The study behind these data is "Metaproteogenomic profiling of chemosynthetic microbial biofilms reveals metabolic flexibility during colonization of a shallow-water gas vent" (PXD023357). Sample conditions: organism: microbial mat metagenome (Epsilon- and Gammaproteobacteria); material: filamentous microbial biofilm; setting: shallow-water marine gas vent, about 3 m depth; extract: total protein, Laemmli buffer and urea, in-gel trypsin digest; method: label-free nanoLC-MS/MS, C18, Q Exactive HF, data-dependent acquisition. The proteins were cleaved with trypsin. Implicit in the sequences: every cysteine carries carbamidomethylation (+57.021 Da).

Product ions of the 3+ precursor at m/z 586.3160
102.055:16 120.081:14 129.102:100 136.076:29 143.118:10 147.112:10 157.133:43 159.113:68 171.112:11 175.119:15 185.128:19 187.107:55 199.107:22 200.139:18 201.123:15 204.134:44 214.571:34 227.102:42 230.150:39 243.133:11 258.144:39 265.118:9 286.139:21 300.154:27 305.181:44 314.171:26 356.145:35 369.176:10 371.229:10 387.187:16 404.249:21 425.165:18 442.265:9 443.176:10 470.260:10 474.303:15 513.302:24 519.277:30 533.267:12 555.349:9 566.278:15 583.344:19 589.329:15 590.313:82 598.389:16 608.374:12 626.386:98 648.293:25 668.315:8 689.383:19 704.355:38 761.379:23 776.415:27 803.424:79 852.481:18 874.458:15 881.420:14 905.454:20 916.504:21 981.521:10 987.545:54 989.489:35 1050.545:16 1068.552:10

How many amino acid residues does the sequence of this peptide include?
Number of residues: 17.

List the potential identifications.
AKLEALPEESVADVTKG (99%)

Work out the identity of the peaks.
102.06: immonium E
187.11: y2-NH3
200.14: b2
204.13: y2
258.14: int(SVA)
286.14: int(VAD)
305.18: y3
314.17: int(LEA)
356.15: int(PEE)
371.23: int(KLE)
387.19: int(ESVA)
404.25: y4
442.27: b4
443.18: int(PEES)
513.30: b5
519.28: y5
566.28: y11++
590.31: y6
598.39: a6
608.37: b6-H2O
626.39: b6
689.38: y7
776.42: y8
852.48: b8
905.45: y9
981.52: b9
1050.55: b10-H2O
1068.55: b10

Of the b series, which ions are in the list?
b2, b4, b5, b6, b8, b9 and b10.

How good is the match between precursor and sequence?
The theoretical value, m/z 586.3158, yields a relative error of +0.4 ppm.